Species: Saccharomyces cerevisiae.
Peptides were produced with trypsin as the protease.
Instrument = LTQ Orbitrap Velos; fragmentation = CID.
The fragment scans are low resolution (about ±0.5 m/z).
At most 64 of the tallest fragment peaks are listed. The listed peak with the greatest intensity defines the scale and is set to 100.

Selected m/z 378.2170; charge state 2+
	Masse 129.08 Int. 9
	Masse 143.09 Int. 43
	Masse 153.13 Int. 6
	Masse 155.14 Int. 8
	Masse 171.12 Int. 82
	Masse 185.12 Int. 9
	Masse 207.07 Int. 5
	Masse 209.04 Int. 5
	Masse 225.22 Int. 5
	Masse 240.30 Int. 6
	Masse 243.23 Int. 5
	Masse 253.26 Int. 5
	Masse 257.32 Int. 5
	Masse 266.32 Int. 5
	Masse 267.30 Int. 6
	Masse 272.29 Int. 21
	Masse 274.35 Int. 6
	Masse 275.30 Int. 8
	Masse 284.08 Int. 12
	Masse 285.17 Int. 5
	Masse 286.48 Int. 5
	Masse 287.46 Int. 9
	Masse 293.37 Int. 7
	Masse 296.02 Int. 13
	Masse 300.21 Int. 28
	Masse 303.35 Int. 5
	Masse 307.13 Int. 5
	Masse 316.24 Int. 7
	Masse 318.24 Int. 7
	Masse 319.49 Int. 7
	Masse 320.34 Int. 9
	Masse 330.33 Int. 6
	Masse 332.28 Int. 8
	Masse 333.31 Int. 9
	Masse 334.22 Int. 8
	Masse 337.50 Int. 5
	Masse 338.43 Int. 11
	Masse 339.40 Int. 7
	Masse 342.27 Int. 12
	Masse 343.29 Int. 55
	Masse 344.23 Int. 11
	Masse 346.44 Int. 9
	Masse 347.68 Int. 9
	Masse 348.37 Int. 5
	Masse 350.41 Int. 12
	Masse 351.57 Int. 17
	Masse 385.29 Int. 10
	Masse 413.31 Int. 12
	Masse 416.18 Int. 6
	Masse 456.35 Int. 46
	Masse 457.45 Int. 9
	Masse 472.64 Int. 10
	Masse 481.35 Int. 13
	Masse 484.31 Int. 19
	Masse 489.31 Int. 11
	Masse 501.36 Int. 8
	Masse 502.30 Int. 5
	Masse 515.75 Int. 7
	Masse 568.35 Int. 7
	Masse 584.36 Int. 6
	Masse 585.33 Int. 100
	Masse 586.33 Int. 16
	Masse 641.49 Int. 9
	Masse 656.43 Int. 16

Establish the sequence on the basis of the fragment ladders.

Since the precursor at m/z 378.2170 has charge 2+, its neutral mass is 754.419 Da.

y series (read from the C-terminus; start 19.018, water plus a proton):
y ion 185.12: +166.10 = a gap, not read here
y ion 343.29: +158.17 = tentatively A + S, or G + T, order unknown
y ion 456.35: +113.06 = L/I
y ion 585.33: +128.98 = E
y ion 656.43: +71.10 = A
What is left from the last y ion to MH+: 99.00 = V

The b ions, taken from the N-terminus, build up from a proton (1.007):
b2 171.12: +170.11 = tentatively A + V, or G + L/I, order unknown
b3 300.21: +129.09 = E
b4 413.31: +113.10 = L/I
b5 484.31: +71.00 = A
Final b -> MH+ less water: 253.11 = tentatively P + R, order unknown

The complement of y 185.12 lies 87.00 from b 484.31: S

Reading, N- to C-terminus: VAELAS{166.10} (unresolved stretches are given as masses). Read L as L or I.

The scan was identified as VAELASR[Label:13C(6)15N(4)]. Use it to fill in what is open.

166.10: R[Label:13C(6)15N(4)], 166.109 by calculation
Whole peptide: calculated 754.421 Da, measured 754.419.

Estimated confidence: firm
Annotated peaks:
143.09	a2+
153.13	b2-H2O+
171.12	b2+
185.12	y1+
272.29	y2+ or a3+
300.21	b3+
343.29	y3+
385.29	a4+
413.31	b4+
456.35	y4+
457.45	y4+ 13C
484.31	b5+
568.35	y5-NH3+
585.33	y5+
586.33	y5+ 13C
656.43	y6+